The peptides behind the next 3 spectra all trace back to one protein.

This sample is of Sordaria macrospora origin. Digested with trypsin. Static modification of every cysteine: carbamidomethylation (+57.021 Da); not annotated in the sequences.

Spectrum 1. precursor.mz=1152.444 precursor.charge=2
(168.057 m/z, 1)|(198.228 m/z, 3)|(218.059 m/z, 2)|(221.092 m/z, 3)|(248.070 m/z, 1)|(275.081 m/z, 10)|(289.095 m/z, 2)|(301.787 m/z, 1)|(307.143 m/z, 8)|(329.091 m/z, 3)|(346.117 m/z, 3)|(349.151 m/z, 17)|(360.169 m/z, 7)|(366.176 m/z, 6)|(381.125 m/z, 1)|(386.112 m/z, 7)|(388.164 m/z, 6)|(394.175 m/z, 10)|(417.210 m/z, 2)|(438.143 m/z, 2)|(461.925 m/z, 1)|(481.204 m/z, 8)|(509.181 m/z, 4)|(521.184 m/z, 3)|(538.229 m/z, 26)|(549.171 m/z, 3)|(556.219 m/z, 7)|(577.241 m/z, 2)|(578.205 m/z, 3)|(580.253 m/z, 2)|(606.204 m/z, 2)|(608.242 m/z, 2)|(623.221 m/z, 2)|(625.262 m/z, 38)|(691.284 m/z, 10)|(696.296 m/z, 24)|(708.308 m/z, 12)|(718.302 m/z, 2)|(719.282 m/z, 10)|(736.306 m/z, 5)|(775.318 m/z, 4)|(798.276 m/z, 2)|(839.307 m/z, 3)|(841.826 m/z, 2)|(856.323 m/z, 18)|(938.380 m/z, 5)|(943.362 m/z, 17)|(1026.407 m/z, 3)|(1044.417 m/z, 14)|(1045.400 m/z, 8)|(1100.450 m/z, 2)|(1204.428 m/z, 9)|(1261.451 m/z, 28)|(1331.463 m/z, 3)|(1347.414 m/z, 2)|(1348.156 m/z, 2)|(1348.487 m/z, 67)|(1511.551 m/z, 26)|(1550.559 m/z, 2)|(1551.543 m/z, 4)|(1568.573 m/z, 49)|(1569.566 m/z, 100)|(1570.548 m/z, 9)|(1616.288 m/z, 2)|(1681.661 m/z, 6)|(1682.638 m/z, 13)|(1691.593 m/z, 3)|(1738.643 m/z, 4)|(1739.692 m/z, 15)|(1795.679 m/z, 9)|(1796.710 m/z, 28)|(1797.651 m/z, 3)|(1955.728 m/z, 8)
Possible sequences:
  YGQCGGIGYSGCTSCASGSSCK: high, 99%
Peak assignments:
| m/z | ion |
|---|---|
| 218.059 | CG internal |
| 221.092 | b(2) |
| 248.070 | SC internal |
| 275.081 | CGG internal |
| 289.095 | QC internal |
| 307.143 | y(2) |
| 346.117 | GQC internal |
| 349.151 | b(3) |
| 388.164 | CGGI internal |
| 394.175 | y(3) |
| 481.204 | y(4) |
| 509.181 | b(4) |
| 538.229 | y(5) |
| 549.171 | b(5)-17 |
| 606.204 | b(6)-17 |
| 608.242 | y(6)-17 |
| 623.221 | b(6) |
| 625.262 | y(6) |
| 696.296 | y(7) |
| 708.308 | a(7) |
| 718.302 | b(7)-18 |
| 719.282 | b(7)-17 |
| 736.306 | b(7) |
| 775.318 | b(8)-18 |
| 839.307 | y(8)-17 |
| 856.323 | y(8) |
| 938.380 | b(9)-18 |
| 943.362 | y(9) |
| 1026.407 | b(10)-17 |
| 1044.417 | y(10) |
| 1100.450 | b(11) |
| 1204.428 | y(11) |
| 1261.451 | y(12) |
| 1331.463 | y(13)-17 |
| 1348.487 | y(13) |
| 1511.551 | y(14) |
| 1550.559 | y(15)-18 |
| 1551.543 | y(15)-17 |
| 1568.573 | y(15) |
| 1681.661 | y(16) |
| 1795.679 | y(18) |
| 1955.728 | y(19) |

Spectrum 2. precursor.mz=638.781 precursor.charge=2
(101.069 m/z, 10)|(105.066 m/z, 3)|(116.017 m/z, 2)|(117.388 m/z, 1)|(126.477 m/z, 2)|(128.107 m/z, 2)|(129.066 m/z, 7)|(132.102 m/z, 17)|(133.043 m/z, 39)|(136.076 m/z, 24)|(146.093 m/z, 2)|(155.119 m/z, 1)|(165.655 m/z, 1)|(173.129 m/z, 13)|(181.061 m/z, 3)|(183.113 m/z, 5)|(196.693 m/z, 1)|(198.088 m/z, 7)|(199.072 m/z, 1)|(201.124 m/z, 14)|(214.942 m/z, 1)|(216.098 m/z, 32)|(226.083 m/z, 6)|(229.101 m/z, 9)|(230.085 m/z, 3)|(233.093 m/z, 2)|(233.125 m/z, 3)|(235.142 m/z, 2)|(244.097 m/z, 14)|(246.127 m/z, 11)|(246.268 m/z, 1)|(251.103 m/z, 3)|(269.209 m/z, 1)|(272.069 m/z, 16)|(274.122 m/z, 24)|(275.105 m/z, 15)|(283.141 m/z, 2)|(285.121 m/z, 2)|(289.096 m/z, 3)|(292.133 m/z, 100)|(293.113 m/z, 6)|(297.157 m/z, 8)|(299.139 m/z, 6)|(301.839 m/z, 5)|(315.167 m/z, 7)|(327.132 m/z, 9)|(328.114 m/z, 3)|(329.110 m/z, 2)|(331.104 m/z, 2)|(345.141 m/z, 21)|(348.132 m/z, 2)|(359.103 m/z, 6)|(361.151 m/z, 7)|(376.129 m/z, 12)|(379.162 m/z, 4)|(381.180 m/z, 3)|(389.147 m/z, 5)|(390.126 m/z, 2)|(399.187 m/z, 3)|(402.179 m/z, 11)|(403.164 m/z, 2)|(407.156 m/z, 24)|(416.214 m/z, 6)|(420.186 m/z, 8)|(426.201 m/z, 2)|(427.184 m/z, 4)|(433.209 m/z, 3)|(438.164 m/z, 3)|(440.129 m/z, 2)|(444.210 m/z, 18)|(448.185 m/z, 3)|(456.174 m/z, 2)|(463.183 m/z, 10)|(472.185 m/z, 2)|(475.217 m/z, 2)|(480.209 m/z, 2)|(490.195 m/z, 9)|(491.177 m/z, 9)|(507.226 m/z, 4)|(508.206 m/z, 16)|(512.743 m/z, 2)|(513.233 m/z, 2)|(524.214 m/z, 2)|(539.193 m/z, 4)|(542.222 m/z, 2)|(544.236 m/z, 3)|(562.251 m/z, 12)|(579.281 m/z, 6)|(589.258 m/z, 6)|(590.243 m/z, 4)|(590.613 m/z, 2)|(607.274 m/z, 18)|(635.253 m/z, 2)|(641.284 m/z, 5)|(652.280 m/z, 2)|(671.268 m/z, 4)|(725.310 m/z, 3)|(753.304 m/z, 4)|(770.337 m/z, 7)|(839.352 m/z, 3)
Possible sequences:
  VTNEYYSQCL: high, 99%
Peak assignments:
| m/z | ion |
|---|---|
| 132.102 | y(1) |
| 133.043 | Imm-C(cam) |
| 136.076 | Imm-Y |
| 173.129 | a(2) |
| 183.113 | b(2)-18 |
| 201.124 | b(2) |
| 274.122 | y(2)-18 |
| 292.133 | y(2) |
| 297.157 | b(3)-18 |
| 315.167 | b(3) |
| 327.132 | TNE-18 internal |
| 345.141 | TNE internal |
| 361.151 | YSQ-18 internal |
| 376.129 | SQC internal |
| 379.162 | YSQ internal |
| 389.147 | NEY-18 internal |
| 402.179 | y(3)-18 |
| 403.164 | y(3)-17 |
| 407.156 | NEY internal |
| 416.214 | a(4) |
| 426.201 | b(4)-18 |
| 427.184 | b(4)-17 |
| 438.164 | EYY-18 internal |
| 444.210 | b(4) |
| 456.174 | EYY internal |
| 490.195 | y(4)-17 |
| 507.226 | y(4) |
| 508.206 | TNEY internal |
| 539.193 | YSQC internal |
| 542.222 | YYSQ internal |
| 579.281 | a(5) |
| 589.258 | b(5)-18 |
| 590.243 | b(5)-17 |
| 607.274 | b(5) |
| 652.280 | y(5)-18 |
| 753.304 | b(6)-17 |
| 770.337 | b(6) |
| 839.352 | b(7)-18 |

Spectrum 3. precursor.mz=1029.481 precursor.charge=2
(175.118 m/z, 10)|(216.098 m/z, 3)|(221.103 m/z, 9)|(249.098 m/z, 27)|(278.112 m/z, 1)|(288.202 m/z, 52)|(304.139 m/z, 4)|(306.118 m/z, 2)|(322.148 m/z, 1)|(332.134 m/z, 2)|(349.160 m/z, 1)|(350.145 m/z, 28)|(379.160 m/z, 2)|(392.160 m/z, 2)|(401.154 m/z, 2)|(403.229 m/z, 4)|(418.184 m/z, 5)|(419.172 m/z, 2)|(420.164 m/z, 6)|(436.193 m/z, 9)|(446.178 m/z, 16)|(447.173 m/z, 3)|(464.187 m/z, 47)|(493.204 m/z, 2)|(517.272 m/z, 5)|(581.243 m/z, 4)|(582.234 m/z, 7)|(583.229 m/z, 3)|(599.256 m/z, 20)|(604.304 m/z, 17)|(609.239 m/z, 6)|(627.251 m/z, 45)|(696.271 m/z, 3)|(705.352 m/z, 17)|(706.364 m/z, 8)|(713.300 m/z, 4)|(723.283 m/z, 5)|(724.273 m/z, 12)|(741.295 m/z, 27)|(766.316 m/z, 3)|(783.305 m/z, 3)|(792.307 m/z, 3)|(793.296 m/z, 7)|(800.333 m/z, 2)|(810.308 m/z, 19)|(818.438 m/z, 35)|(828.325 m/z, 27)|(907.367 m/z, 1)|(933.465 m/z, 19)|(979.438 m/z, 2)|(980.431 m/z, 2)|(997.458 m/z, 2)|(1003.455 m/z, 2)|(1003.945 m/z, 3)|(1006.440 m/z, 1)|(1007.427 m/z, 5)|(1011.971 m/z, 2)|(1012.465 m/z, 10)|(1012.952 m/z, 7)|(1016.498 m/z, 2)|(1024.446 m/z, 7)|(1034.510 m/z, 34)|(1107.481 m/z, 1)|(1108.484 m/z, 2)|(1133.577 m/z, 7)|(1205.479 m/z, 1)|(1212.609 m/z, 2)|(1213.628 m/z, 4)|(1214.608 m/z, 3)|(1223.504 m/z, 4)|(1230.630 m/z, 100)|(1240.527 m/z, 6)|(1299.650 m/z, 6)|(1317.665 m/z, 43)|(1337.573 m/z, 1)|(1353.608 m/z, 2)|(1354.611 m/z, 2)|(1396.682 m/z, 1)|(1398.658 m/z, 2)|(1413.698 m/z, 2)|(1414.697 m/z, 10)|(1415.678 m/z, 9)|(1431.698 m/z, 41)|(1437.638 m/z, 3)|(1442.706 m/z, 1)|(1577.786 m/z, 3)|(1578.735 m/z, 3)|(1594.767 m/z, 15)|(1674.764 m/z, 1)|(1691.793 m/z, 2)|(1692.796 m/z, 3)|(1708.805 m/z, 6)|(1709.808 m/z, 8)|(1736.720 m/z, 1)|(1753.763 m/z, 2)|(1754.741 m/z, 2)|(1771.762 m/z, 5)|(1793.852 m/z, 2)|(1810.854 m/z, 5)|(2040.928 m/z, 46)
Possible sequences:
  [-17.0265]-QHTNYNSPVTDLTSNDLR: high, 99%
Peak assignments:
| m/z | ion |
|---|---|
| 175.118 | y(1) |
| 216.098 | TN internal |
| 221.103 | a(2) |
| 249.098 | b(2) |
| 278.112 | NY internal |
| 288.202 | y(2) |
| 322.148 | a(3) |
| 332.134 | b(3)-18 |
| 350.145 | b(3) |
| 379.160 | TNY internal |
| 403.229 | y(3) |
| 436.193 | a(4) |
| 446.178 | b(4)-18 |
| 464.187 | b(4) |
| 493.204 | TNYN internal |
| 517.272 | y(4) |
| 599.256 | a(5) |
| 604.304 | y(5) |
| 609.239 | b(5)-18 |
| 627.251 | b(5) |
| 705.352 | y(6) |
| 713.300 | a(6) |
| 723.283 | b(6)-18 |
| 724.273 | b(6)-17 |
| 741.295 | b(6) |
| 800.333 | a(7) |
| 810.308 | b(7)-18 |
| 818.438 | y(7) |
| 828.325 | b(7) |
| 907.367 | b(8)-18 |
| 933.465 | y(8) |
| 1006.440 | b(9)-18 |
| 1007.427 | b(9)-17 |
| 1016.498 | y(9)-18 |
| 1024.446 | b(9) |
| 1034.510 | y(9) |
| 1107.481 | b(10)-18 |
| 1108.484 | b(10)-18 M+1 |
| 1133.577 | y(10) |
| 1212.609 | y(11)-18 |
| 1223.504 | b(11)-17 |
| 1230.630 | y(11) |
| 1240.527 | b(11) |
| 1299.650 | y(12)-18 |
| 1317.665 | y(12) |
| 1353.608 | b(12) |
| 1354.611 | b(12) M+1 |
| 1413.698 | y(13)-18 |
| 1431.698 | y(13) |
| 1437.638 | b(13)-17 |
| 1594.767 | y(14) |
| 1691.793 | y(15)-17 |
| 1692.796 | y(15)-17 M+1 |
| 1708.805 | y(15) |
| 1709.808 | y(15) M+1 |

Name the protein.
lytic cellulose monooxygenase (C4-dehydrogenating) (SMACR_01515, A0A8S8Z9X5).

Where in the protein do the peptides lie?
QHTNYNSPVTDLTSNDLR (39-56), YGQCGGIGYSGCTSCASGSSCK (269-290), VTNEYYSQCL (291-300).

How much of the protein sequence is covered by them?
Residue count: 50 covered of 300 total (17%).